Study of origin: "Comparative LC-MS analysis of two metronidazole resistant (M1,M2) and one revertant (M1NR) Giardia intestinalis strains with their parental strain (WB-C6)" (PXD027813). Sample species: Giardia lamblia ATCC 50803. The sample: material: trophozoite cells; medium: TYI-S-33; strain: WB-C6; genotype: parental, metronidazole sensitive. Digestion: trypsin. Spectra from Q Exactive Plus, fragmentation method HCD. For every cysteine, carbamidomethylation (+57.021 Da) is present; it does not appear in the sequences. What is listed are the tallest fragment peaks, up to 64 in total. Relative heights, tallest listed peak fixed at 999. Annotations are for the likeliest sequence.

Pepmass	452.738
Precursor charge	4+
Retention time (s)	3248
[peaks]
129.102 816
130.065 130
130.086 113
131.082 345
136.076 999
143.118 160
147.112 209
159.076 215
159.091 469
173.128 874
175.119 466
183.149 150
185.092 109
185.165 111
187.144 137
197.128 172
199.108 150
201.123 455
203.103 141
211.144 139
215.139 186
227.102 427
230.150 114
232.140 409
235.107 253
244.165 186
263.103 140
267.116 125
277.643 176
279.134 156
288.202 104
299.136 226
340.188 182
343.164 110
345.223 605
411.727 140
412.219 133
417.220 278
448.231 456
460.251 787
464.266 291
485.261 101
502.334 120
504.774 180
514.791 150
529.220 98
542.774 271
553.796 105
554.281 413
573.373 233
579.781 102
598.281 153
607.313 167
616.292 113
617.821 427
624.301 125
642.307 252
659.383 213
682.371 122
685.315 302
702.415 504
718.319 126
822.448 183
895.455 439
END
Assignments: 175.119 y1 +R, 417.220 y4 +GNA, 554.281 y5 +H, 277.643 y5^2+, 685.315 y6 +M, 343.164 y6^2+, 895.455 y8 +PI, 448.231 y8^2+, 504.774 y9^2+ +L, 617.821 y11^2+ +PE, 412.219 y11^3+, 159.076 b2 +GT, 553.796 b10-17^2+, 131.082 a2, 340.188 PEL internal, 159.091 W immonium
Possible peptides: {"GTWTKPELPIMHGNAR": "99%"}
Modified residues: none
Molecular formula: C80H126N24O22S
Monoisotopic mass: 1806.9199 Da
Cleavages seen: 8 of 15
Observed mass: 1806.923 Da
Stretches of unproven order: G1-T2, W3-K5, P6-E7, P9-I10, G13-A15